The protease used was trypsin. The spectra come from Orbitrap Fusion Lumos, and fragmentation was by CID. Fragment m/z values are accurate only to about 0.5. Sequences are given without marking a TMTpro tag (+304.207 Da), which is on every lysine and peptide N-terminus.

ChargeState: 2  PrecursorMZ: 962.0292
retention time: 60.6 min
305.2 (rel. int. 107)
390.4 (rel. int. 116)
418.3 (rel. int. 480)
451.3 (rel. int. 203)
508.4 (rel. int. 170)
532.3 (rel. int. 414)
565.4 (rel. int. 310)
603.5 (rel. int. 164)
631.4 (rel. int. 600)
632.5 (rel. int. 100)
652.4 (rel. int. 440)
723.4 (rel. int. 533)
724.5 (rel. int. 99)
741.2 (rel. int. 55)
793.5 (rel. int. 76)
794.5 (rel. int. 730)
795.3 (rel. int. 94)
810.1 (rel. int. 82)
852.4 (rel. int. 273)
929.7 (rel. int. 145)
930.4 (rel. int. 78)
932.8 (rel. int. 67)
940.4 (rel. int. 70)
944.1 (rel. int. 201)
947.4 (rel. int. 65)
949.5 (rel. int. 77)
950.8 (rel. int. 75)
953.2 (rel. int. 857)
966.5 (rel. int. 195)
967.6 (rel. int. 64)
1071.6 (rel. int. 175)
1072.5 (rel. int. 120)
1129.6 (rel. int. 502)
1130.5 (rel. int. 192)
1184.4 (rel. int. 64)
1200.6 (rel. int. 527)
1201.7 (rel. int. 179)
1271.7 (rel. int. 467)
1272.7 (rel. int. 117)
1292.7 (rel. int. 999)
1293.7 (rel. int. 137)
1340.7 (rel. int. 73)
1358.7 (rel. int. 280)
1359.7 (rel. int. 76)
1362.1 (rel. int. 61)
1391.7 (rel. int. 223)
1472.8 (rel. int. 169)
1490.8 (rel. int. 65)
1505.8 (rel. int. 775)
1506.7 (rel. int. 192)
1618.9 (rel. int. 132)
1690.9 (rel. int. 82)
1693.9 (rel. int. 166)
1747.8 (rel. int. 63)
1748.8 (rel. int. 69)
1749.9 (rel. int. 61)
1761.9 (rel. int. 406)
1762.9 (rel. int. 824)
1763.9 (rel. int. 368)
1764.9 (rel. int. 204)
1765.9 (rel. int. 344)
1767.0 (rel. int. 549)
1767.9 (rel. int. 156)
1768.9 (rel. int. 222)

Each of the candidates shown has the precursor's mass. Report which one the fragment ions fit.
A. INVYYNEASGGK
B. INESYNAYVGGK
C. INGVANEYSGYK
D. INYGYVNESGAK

A: INVYYNEASGGK. Matched fragment ions of the b and y series: 20 for A, 10 for B, 6 for C and 7 for D.

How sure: 0.99
Explained peaks: 451.3 y1 +K | 508.4 y2 +G | 565.4 y3 +G | 652.4 y4 +S | 723.4 y5 +A | 852.4 y6 +E | 966.5 y7 +N | 1129.6 y8 +Y | 1292.7 y9 +Y | 1391.7 y10 +V | 1505.8 y11 +N | 418.3 b1 +I | 532.3 b2 +N | 631.4 b3 +V | 794.5 b4 +Y | 1071.6 b6 +YN | 1200.6 b7 +E | 1271.7 b8 +A | 1358.7 b9 +S | 1472.8 b11 +GG | 949.5 y7-NH3 | 940.4 b5-NH3 | 1340.7 b9-H2O | 390.4 a1 | 603.5 a3 | 953.2 prec-H2O++ | 632.5 b3 isotope | 724.5 y5 isotope | 795.3 b4 isotope | 967.6 y7 isotope | 1072.5 b6 isotope | 1130.5 y8 isotope | 1201.7 b7 isotope | 1272.7 b8 isotope | 1293.7 y9 isotope | 1359.7 b9 isotope | 1506.7 y11 isotope